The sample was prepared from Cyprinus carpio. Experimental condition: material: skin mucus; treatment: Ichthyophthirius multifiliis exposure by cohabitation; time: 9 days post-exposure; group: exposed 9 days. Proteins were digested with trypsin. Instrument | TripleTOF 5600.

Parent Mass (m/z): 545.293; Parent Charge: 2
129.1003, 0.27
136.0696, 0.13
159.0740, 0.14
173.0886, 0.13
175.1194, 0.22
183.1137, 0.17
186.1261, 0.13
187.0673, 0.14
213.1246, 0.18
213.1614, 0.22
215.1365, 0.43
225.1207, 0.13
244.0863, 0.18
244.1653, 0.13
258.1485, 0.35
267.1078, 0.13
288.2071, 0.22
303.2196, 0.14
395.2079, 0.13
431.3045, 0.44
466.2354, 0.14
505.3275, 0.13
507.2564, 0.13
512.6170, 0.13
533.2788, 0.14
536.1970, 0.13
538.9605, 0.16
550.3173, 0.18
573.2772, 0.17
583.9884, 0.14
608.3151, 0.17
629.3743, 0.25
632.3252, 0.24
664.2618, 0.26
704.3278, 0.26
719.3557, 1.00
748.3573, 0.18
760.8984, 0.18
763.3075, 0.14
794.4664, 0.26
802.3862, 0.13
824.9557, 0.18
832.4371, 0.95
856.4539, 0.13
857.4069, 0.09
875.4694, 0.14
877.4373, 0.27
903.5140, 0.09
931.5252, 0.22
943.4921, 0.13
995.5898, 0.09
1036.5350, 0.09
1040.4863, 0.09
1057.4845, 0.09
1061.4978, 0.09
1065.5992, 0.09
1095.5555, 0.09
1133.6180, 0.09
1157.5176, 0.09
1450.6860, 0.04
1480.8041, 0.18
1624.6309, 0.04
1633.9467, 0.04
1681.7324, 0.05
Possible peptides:
- TGVLSNTELR (0.90)
Elemental formula: C45H80N14O17 | Theoretical neutral mass: 1088.5826 Da | Matched intensity: 29% | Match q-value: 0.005 | Order not fixed by the main ion series: T1-G2, N6-E8
Labelled peaks:
m/z 175.12: y1
m/z 288.21: y2
m/z 632.33: y5
m/z 719.36: y6
m/z 832.44: y7
m/z 931.53: y8
m/z 159.07: b2
m/z 258.15: b3
m/z 802.39: b8